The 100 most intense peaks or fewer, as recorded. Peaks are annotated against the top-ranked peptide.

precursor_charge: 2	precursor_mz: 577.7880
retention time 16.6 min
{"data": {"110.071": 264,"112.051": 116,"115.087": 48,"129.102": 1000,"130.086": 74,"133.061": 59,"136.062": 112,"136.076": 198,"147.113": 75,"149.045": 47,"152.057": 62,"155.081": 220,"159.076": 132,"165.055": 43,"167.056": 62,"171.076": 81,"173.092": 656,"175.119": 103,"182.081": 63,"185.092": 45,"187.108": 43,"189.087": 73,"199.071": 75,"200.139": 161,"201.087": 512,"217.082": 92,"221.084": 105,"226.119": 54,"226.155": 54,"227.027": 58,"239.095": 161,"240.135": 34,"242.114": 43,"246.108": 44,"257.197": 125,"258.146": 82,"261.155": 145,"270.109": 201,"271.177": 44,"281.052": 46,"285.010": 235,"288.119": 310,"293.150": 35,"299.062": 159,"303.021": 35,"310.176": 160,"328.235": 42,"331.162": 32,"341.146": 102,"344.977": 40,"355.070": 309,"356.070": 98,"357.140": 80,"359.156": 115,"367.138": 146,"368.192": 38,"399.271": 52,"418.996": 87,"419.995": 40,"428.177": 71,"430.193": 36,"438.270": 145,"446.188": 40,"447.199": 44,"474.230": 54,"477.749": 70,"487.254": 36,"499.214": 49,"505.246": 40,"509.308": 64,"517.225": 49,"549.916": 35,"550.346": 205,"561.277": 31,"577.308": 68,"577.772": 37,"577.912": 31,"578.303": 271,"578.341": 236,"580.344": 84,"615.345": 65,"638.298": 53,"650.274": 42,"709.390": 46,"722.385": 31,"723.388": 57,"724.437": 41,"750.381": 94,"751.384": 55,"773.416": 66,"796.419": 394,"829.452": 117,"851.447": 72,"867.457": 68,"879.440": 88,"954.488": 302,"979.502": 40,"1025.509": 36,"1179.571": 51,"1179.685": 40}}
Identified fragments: y1 +Y 182.081; y2 +K 310.176; y3 +K 438.270; y4 +A 509.308; y5 +A 580.344; y6 +E 709.390; y7 +S 796.419; y8 +A 867.457; y9 +S 954.488; y9^2+ 477.749; b2 +AE 201.087; b3 +S 288.119; b4 +A 359.156; b5 +S 446.188; b10^2+ 487.254; y2-NH3 293.150; b3-H2O 270.109; b4-H2O 341.146; b5-H2O 428.177; a2 173.092; a4 331.162; internal-SAS 246.108; internal-AAK 271.177; internal-AKK 328.235; internal-AAKK 399.271; immonium Y 136.076
Proposed sequence: AESASEAAKKY
Confidence in the match: very high, 99%
Modifications: none
Molecular formula: C49H79N13O19
Matched intensity: 35%
Bonds covered: 9 of 10
Protein: B-cell receptor-associated protein 31 (BCAP31, P51572)
Protein positions: 140-150
Protein's organism: Homo sapiens

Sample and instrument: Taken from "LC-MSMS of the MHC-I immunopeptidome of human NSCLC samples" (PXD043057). The material is from Homo sapiens. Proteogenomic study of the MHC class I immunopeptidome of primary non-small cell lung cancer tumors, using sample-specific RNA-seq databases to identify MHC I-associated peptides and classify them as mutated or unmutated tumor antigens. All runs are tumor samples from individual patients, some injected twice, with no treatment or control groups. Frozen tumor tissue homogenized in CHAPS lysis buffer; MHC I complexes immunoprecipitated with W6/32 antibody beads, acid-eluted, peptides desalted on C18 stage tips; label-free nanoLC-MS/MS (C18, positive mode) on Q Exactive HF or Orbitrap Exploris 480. The sample: material: lung tumor tissue; clinical group: non-small cell lung carcinoma; extract: MHC class I immunoprecipitation (W6/32), eluted peptides. These peptides were analyzed without prior protease digestion.